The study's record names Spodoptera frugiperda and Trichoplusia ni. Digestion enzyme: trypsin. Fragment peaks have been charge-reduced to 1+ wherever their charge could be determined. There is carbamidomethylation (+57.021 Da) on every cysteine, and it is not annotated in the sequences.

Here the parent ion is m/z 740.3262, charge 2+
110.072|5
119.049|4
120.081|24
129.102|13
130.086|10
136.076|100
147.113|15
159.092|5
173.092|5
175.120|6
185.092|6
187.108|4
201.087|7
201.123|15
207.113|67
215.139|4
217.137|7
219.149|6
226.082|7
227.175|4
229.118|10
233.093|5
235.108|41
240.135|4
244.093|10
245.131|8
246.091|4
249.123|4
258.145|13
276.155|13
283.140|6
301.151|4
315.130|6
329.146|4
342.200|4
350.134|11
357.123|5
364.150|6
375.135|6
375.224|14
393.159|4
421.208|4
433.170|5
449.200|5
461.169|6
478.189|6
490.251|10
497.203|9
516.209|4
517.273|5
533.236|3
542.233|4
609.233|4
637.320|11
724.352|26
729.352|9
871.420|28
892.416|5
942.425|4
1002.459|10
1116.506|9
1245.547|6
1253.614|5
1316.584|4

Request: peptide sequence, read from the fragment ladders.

A precursor at m/z 740.3262 with charge 2+ means a neutral mass of 1478.638 Da.

Series: y; read from: C-terminus; start: water plus a proton (19.018):
y1 147.113: +128.095 = K
y2 276.155: +129.042 = E
y3 375.224: +99.069 = V
y4 490.251: +115.027 = D
y5 637.320: +147.069 = F
y6 724.352: +87.032 = S
y7 871.420: +147.068 = F
y8 1002.459: +131.039 = M
y9 1116.506: +114.047 = N
y10 1245.547: +129.041 = E
y11 1316.584: +71.037 = A
Remainder from the last y ion to MH+: 163.06 = Y

With a proton (1.007) as the starting point, the b ladder from the N-terminus reads:
b2 235.108: +234.101 = a gap, perhaps A + Y, or F + S, or H + P
b3 364.150: +129.042 = E
b4 478.189: +114.039 = N
b5 609.233: +131.044 = M

Calculated mass 1478.639 Da; matched peptide YAENMFSFDVEK.

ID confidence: 99%
Fragment matches:
  120.081 Imm-F
  129.102 y1-18
  130.086 y1-17
  136.076 Imm-Y
  147.113 y1
  173.092 internal-AE-28
  201.087 internal-AE
  201.123 internal-VE-28
  207.113 a2
  226.082 internal-EN-18
  229.118 internal-VE
  235.108 b2
  244.093 internal-EN
  246.091 internal-NM
  258.145 y2-18
  276.155 y2
  315.130 internal-AEN
  350.134 internal-SFD
  357.123 internal-ENM-18
  364.150 b3
  375.135 internal-ENM
  375.224 y3
  393.159 internal-NMF
  449.200 internal-SFDV
  461.169 b4-17
  478.189 b4
  490.251 y4
  497.203 internal-FSFD
  609.233 b5
  637.320 y5
  724.352 y6
  871.420 y7
  1002.459 y8
  1116.506 y9
  1245.547 y10
  1316.584 y11